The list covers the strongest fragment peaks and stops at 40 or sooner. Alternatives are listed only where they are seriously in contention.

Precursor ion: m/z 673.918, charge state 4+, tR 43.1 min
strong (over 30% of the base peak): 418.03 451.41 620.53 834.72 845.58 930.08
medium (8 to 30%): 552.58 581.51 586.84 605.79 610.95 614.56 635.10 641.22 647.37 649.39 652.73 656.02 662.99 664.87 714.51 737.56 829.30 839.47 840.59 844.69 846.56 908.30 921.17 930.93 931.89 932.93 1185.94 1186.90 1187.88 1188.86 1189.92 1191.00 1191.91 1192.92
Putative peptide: [TMTpro]-K[TMTpro]YK[TMTpro]PLNTTPNATK[TMTpro], 98%
PTMs: a TMTpro tag on the N-terminus, a TMTpro tag on K1, a TMTpro tag on K3 and a TMTpro tag on K13
Intensity explained: 40%
Backbone bonds with an ion: 5 of 12
Protein: Serine/threonine-protein phosphatase 1 regulatory subunit 10 (PPP1R10, Q96QC0)
Residues whose order the peaks leave open: K1-N6, N10-A11
Marked peaks: 418.03 y5++ | 451.41 y1+ | 552.58 y2+ | 620.53 b8+++ | 737.56 y4+ | 829.30 b6++ | 834.72 y5+ | 930.08 b8++

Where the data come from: Origin (species): Homo sapiens. Experimental condition: strain: HEK293T; material: cell lysate, soluble fraction after heating; treatment: thermal gradient 42-62 °C (PISA). enzyme=trypsin. MS/MS on Orbitrap Eclipse, fragmentation by CID. Expect fragment mass errors of up to 0.5 m/z.